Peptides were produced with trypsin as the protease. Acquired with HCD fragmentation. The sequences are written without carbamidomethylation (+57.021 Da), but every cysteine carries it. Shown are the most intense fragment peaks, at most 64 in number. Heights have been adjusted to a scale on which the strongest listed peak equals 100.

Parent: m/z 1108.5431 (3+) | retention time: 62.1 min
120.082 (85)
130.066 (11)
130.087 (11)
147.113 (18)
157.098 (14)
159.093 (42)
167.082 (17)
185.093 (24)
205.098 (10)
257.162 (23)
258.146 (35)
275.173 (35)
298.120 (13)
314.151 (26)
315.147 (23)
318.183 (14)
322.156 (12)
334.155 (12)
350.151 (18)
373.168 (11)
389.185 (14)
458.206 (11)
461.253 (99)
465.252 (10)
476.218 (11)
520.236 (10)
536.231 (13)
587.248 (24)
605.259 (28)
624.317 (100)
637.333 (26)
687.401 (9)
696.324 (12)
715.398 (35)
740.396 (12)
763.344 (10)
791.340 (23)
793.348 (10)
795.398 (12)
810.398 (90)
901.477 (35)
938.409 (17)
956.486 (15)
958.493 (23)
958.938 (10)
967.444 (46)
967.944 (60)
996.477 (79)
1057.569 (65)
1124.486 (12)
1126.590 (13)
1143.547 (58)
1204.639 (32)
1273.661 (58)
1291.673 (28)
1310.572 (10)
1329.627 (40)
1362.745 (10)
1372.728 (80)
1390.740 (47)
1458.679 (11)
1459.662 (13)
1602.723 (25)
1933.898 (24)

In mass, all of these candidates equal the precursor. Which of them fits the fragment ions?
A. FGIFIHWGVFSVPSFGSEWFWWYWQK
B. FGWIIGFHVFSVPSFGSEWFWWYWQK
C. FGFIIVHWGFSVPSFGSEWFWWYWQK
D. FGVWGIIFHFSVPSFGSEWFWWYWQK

A: FGIFIHWGVFSVPSFGSEWFWWYWQK. A count of matched b and y ions gives 21 for A, 18 for B, 18 for C and 17 for D.

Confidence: very strong
Peak identities:
* 147.113 = y1
* 275.173 = y2
* 461.253 = y3
* 624.317 = y4
* 810.398 = y5
* 996.477 = y6
* 1143.547 = y7
* 1329.627 = y8
* 1458.679 = y9
* 1602.723 = y11
* 967.444 = y14^2
* 205.098 = b2
* 318.183 = b3
* 465.252 = b4
* 715.398 = b6
* 901.477 = b7
* 958.493 = b8
* 1057.569 = b9
* 1204.639 = b10
* 1291.673 = b11
* 1390.740 = b12
* 130.087 = y1-17
* 257.162 = y2-18
* 258.146 = y2-17
* 793.348 = y11-17^2
* 958.938 = y14-17^2
* 1273.661 = b11-18
* 637.333 = b11-18^2
* 1372.728 = b12-18
* 687.401 = a6
* 1362.745 = a12
* 157.098 = internal GV
* 167.082 = internal PS-18
* 185.093 = internal PS
* 315.147 = internal WQ
* 322.156 = internal WY-28
* 334.155 = internal WF
* 350.151 = internal WY
* 373.168 = internal WW
* 389.185 = internal PSFG
* 476.218 = internal PSFGS
* 520.236 = internal WFW
* 536.231 = internal WWY
* 605.259 = internal PSFGSE
* 120.082 = F immonium
* 159.093 = W immonium
* 967.944 = y14^2+i